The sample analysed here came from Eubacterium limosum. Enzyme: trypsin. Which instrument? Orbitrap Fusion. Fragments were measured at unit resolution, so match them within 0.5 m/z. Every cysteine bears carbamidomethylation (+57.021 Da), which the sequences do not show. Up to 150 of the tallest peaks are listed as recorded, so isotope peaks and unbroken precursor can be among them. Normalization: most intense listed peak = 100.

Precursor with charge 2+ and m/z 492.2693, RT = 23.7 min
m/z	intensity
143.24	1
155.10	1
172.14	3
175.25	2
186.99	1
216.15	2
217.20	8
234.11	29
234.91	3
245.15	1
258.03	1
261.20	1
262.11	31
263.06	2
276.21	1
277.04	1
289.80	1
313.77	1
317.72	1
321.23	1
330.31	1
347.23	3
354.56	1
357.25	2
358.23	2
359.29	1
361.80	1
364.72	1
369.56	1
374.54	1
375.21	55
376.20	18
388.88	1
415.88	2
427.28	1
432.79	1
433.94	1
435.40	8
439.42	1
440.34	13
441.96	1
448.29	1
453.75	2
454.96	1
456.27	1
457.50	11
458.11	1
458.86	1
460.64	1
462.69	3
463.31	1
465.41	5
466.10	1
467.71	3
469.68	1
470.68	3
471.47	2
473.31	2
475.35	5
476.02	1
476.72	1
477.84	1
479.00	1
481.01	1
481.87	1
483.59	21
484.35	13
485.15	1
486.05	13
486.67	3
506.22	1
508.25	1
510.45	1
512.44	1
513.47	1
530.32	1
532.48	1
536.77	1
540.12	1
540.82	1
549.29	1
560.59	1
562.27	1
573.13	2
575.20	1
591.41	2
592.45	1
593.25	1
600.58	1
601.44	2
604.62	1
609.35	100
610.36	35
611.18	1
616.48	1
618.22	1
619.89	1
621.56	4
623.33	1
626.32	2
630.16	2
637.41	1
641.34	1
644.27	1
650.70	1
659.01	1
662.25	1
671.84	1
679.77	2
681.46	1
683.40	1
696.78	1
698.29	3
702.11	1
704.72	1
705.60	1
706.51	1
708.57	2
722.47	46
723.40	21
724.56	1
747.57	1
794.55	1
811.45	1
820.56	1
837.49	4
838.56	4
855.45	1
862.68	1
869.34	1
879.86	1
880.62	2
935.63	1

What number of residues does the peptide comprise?
A total of 8 residues.

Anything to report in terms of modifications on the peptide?
No modification to report.

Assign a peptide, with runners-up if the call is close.
  NFIPHVEK - very high, 99%

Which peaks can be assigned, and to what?
234.11 a2+, 262.11 b2+, 347.23 a3+, 375.21 y3+ or b3+, 435.40 y7++, 483.59 parent-H2O++, 609.35 y5+, 610.36 y5+ M+1, 708.57 b6+, 722.47 y6+, 723.40 y6+ M+1, 837.49 b7+

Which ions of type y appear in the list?
y5, y6 and y7.

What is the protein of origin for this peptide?
Elongation factor G (fusA, A0AAC9QUZ2), residues 532 to 539.

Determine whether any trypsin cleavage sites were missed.
Count: 0.

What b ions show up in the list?
b2, b6 and b7.